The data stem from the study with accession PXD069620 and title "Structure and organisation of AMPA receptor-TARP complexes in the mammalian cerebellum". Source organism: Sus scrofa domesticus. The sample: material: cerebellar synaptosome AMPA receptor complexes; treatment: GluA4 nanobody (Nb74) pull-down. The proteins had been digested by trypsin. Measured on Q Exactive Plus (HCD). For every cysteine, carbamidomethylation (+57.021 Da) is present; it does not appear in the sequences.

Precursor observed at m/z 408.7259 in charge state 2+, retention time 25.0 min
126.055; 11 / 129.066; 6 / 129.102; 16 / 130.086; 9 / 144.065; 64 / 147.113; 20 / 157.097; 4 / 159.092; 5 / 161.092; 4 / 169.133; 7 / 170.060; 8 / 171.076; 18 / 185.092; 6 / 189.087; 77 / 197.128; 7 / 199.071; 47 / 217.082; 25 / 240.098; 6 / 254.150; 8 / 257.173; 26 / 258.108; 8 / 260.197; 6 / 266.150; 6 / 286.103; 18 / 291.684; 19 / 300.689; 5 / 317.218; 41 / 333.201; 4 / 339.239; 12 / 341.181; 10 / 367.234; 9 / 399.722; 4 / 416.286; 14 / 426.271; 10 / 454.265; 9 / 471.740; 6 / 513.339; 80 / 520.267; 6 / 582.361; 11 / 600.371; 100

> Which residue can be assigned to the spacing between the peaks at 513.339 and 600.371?
The step is 87.032; serine (S) has residue mass 87.032 and matches it.

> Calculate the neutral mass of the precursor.
Applying (m/z − 1.00728) × 2 yields 815.437 Da.

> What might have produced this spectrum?
DTSPVGLK, 99%

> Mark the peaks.
129.102 [y1-H2O]; 130.086 [y1-NH3]; 147.113 [y1]; 157.097 [VG internal]; 169.133 [PV-CO internal]; 185.092 [SP internal]; 189.087 [a2]; 197.128 [PV internal]; 199.071 [b2-H2O]; 217.082 [b2]; 254.150 [PVG internal]; 257.173 [y5 2+]; 260.197 [y2]; 286.103 [b3-H2O]; 291.684 [y6-H2O 2+]; 300.689 [y6 2+]; 317.218 [y3]; 341.181 [SPVG internal]; 367.234 [PVGL internal]; 399.722 [precursor-H2O 2+]; 416.286 [y4]; 513.339 [y5]; 582.361 [y6-H2O]; 600.371 [y6]

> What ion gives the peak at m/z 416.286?
At m/z 416.286 the ion is y4, which denotes the last 4 residues (VGLK), charge 1+.